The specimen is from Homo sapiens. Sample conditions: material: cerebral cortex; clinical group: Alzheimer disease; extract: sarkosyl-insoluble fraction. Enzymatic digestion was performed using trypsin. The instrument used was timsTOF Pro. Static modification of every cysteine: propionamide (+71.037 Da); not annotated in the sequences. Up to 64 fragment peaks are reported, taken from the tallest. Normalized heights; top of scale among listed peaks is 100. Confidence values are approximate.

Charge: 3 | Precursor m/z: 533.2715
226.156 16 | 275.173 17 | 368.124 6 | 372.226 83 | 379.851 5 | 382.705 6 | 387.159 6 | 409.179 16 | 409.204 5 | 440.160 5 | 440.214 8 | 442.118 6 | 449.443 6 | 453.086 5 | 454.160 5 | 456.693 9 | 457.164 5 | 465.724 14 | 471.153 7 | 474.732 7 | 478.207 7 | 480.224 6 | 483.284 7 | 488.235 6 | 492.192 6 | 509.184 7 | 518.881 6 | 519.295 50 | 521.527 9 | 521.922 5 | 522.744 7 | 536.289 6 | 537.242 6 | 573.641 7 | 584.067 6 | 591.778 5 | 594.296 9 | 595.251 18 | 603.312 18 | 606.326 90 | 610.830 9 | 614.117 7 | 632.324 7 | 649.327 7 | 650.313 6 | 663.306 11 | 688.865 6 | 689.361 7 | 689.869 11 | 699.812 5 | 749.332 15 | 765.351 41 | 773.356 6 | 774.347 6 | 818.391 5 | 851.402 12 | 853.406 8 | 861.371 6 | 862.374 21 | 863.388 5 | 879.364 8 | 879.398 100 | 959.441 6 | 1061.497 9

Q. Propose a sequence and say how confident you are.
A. {"NGIHDLDNISFPKQ": "99%"}

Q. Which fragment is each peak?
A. {"b8": 879.40, "y5": 606.33, "y3": 372.23, "y4": 519.30, "b7": 765.35, "b8-NH3": 862.37, "y2": 275.17, "PK internal": 226.16, "a8": 851.40, "b10-H2O": 1061.50, "b6-H2O": 632.32, "b9-NH3++": 488.24, "b5": 537.24}

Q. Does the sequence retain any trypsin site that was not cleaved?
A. 1, located after K13.